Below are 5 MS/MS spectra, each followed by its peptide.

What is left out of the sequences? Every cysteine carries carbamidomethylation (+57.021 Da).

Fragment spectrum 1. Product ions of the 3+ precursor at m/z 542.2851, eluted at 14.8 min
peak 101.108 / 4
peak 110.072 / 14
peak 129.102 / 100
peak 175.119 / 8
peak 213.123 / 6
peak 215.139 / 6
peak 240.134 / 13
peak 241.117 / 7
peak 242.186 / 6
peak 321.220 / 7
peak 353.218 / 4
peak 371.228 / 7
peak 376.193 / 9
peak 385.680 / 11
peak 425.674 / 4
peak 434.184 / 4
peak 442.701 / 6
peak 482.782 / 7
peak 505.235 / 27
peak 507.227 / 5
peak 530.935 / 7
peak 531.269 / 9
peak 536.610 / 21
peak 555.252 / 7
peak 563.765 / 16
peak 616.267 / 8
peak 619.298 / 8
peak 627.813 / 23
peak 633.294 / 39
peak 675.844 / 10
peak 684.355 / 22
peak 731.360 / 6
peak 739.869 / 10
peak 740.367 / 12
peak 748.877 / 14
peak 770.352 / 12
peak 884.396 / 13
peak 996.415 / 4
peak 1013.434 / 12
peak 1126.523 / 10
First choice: KELKLENHQENSR
ID confidence: confident, 99%
Alternative assignments: nothing close
Explained peaks: 101.108: a1, 110.072: immonium H, 175.119: y1, 240.134: b2-H2O, 241.117: b2-NH3, 242.186: int(LK), 353.218: b3-H2O, 371.228: b3, 376.193: y3, 385.680: y6 2+, 434.184: y7-NH3 2+, 442.701: y7 2+, 505.235: y4, 507.227: y8 2+, 536.610: prec-NH3 3+, 555.252: y9-NH3 2+, 563.765: y9 2+, 616.267: y5-NH3, 619.298: y10-NH3 2+, 627.813: y10 2+, 633.294: y5, 675.844: y11-NH3 2+, 684.355: y11 2+, 739.869: y12-H2O 2+, 740.367: y12-NH3 2+, 748.877: y12 2+, 770.352: y6, 884.396: y7, 996.415: y8-NH3, 1013.434: y8, 1126.523: y9

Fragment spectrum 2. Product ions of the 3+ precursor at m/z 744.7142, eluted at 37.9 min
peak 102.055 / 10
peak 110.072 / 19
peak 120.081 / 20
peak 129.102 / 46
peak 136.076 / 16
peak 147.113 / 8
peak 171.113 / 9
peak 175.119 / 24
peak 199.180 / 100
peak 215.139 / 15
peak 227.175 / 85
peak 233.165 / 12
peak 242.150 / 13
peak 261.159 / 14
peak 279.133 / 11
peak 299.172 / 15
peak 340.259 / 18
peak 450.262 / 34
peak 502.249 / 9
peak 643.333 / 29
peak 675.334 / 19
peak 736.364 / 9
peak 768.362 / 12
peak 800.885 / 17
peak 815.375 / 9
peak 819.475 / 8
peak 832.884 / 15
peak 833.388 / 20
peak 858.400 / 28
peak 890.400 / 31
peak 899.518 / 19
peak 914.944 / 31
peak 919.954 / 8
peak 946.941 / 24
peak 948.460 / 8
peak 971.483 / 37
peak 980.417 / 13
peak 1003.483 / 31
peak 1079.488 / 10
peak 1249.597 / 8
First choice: IIILDEADSM(+15.99)TDGAQQALRR
ID confidence: probable, 90%
Alternative assignments: nothing close
Explained peaks: 102.055: immonium E, 175.119: y1, 199.180: a2, 227.175: b2, 340.259: b3, 450.262: y8 2+, 643.333: y12-CH4SO 2+, 675.334: y12 2+, 736.364: y14-CH4SO 2+, 768.362: y14 2+, 800.885: y15-CH4SO 2+, 832.884: y15 2+, 833.388: y15 2+ 13C, 858.400: y16-CH4SO 2+, 890.400: y16 2+, 899.518: y8, 914.944: y17-CH4SO 2+, 946.941: y17 2+, 971.483: y18-CH4SO 2+, 1003.483: y18 2+

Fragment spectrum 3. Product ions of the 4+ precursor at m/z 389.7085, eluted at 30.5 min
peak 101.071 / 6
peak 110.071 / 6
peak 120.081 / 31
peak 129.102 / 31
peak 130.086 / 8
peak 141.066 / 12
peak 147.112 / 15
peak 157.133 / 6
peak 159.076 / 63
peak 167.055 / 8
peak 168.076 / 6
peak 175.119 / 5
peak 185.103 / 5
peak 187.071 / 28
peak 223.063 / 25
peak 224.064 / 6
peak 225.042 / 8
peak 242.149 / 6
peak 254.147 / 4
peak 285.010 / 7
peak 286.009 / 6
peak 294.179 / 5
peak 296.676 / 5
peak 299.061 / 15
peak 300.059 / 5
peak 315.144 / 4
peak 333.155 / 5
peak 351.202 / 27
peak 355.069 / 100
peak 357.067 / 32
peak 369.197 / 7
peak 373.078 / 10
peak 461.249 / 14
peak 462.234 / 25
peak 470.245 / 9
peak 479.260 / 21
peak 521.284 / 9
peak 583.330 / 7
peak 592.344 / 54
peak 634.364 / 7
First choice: QGFPMKQGVLTHGR
ID confidence: probable, 90%
Alternative assignments: nothing close
Explained peaks: 101.071: a1, 110.071: immonium H, 120.081: immonium F, 168.076: b2-H2O, 175.119: y1, 185.103: y3 2+, 315.144: b3-H2O, 333.155: b3, 369.197: y3, 470.245: y4, 583.330: y5

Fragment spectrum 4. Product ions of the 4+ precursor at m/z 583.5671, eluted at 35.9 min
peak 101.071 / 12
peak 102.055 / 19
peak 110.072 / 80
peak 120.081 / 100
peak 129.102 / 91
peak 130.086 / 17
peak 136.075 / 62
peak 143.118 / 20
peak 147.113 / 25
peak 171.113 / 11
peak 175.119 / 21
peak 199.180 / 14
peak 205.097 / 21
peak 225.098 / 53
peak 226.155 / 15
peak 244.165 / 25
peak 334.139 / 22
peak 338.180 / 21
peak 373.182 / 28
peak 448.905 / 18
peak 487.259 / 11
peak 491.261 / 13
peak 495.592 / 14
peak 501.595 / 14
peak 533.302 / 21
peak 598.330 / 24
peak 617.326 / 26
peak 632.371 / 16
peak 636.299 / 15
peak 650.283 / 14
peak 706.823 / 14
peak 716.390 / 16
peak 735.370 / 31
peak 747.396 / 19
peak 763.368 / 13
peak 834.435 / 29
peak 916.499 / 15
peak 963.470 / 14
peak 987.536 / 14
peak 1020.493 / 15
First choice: RDTPKYGLIYHASLVGQTSPK
ID confidence: probable, 90%
Alternative assignments: nothing close
Explained peaks: 101.071: immonium Q, 110.072: immonium H, 129.102: y1-H2O, 130.086: y1-NH3, 136.075: immonium Y, 147.113: y1, 226.155: y2-H2O, 244.165: y2, 373.182: b3, 448.905: b11 3+, 501.595: b13 3+, 598.330: b5, 617.326: y6, 716.390: y7, 916.499: y9, 987.536: y10

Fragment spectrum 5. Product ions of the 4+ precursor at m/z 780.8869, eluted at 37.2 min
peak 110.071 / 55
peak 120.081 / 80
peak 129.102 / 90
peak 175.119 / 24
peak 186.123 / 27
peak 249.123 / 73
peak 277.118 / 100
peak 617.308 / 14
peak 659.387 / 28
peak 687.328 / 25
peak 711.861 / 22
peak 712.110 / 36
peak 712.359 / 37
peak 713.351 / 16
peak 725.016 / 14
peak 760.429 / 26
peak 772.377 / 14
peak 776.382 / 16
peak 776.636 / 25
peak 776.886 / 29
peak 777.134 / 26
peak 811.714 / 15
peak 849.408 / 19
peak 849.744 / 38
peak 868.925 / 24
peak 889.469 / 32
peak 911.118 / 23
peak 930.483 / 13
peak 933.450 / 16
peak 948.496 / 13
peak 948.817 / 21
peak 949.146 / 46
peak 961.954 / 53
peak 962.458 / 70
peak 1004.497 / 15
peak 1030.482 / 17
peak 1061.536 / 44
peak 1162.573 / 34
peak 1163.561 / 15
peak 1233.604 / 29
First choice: FELGKLMELHGEGSSSGKATGDETGAKVER
ID confidence: confident, 99%
Alternative assignments: nothing close
Explained peaks: 110.071: immonium H, 120.081: immonium F, 175.119: y1, 186.123: int(GK), 249.123: a2, 277.118: b2, 617.308: y12 2+, 659.387: y6, 687.328: y21 3+, 711.861: y28 4+, 712.110: y28 4+ 13C, 712.359: b13-H2O 2+, 725.016: y22 3+, 760.429: y7, 776.382: prec-H2O 4+, 776.636: prec-NH3 4+, 776.886: prec-NH3 4+ 13C, 777.134: prec-NH3 4+ 13C2, 811.714: y24 3+, 849.408: y25 3+, 849.744: y25 3+ 13C, 868.925: y18 2+, 889.469: y8, 911.118: y27 3+, 930.483: b8-H2O, 933.450: y19 2+, 948.496: b8, 948.817: y28 3+, 949.146: y28 3+ 13C, 961.954: y20 2+, 962.458: y20 2+ 13C, 1004.497: y9, 1030.482: y21 2+, 1061.536: y10, 1162.573: y11, 1233.604: y12

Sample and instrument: This sample is of Homo sapiens origin. Digestion enzyme: trypsin. Fragmentation was carried out by HCD, with Orbitrap Exploris 240 as the instrument.